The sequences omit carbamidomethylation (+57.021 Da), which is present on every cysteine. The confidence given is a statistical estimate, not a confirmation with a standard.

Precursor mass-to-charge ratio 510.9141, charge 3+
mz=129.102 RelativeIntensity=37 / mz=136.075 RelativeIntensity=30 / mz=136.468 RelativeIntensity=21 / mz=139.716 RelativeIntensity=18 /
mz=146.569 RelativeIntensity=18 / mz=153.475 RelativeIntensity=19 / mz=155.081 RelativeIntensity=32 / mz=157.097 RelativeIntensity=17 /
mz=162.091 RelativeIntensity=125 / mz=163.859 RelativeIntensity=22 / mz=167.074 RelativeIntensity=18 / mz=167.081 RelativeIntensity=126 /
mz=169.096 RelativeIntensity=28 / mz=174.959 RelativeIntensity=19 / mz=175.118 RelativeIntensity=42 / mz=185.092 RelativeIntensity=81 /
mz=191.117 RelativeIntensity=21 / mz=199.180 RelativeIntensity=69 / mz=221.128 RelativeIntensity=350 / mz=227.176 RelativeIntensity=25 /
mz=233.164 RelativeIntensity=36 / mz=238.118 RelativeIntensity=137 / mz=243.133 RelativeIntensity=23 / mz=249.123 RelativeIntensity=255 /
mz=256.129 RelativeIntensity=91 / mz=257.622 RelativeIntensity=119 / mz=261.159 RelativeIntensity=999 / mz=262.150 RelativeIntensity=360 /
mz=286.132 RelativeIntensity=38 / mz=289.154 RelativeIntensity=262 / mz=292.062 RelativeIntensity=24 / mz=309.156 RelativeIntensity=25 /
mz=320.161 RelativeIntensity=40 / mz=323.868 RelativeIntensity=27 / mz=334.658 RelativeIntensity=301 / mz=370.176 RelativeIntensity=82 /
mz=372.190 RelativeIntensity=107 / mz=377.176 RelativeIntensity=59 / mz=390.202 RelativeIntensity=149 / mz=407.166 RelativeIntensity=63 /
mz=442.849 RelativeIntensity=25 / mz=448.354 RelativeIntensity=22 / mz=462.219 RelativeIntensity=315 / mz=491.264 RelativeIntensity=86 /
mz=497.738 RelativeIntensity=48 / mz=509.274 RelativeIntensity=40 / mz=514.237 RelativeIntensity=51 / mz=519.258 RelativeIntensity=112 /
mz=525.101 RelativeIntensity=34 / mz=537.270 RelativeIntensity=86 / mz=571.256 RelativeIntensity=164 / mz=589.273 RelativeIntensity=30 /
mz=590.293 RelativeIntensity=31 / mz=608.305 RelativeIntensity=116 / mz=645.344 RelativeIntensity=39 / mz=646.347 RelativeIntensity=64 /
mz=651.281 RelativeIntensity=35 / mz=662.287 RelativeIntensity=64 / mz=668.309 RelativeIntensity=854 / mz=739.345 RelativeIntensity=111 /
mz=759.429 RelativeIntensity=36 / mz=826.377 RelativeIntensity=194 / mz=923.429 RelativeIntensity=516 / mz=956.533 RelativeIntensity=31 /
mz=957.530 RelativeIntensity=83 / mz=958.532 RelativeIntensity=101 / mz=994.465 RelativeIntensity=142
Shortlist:
- (+26.02)-YVTFAPSAPGHDSR - 0.85
Modified residues: an acetaldehyde adduct on the N-terminus | Precursor error: -3.8 ppm | Matched intensity: 87% | Source protein: OmpA/MotB domain protein (Fjoh_0697, A5FM39) | Protein positions: 97-110 | Protein's organism: Flavobacterium johnsoniae | Observed mass: 1529.720 Da | Order not shown by the fragments: Y1-V2
Ions assigned: 261.16 = a2, 668.31 = y6, 923.43 = y9, 262.15 = y2, 221.13 = internal TF-CO, 462.22 = y9++, 334.66 = y6++, 289.15 = b2, 249.12 = internal TF, 826.38 = y8, 571.26 = y5, 390.20 = b3, 994.47 = y10, 238.12 = internal APS-H2O, 167.08 = internal PS-H2O, 162.09 = a1, 257.62 = y4++, 608.31 = b5, 519.26 = b4-H2O, 739.35 = y7, 372.19 = b3-H2O, 256.13 = internal APS, 537.27 = b4, 370.18 = y7++, 185.09 = internal PS, 407.17 = internal PGHD, 377.18 = y3, 514.24 = y4, 497.74 = y10++, 175.12 = y1, 509.27 = a4, 320.16 = internal TFA, 286.13 = y5++, 651.28 = y6-NH3, 155.08 = internal PG, 590.29 = b5-H2O, 136.08 = immonium Y, 169.10 = internal AP, 157.10 = internal PS-CO

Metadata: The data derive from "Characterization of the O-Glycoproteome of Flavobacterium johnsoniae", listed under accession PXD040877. The sample derives from Flavobacterium johnsoniae UW101. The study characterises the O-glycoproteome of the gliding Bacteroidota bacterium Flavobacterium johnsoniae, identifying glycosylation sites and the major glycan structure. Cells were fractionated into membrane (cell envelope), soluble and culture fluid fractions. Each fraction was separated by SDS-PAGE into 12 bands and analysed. Conditions of this sample: strain: UW101; extract: SDS-PAGE gel bands, trypsin digest. The peptides come from proteins digested with trypsin. MS instrument: Orbitrap Fusion Lumos.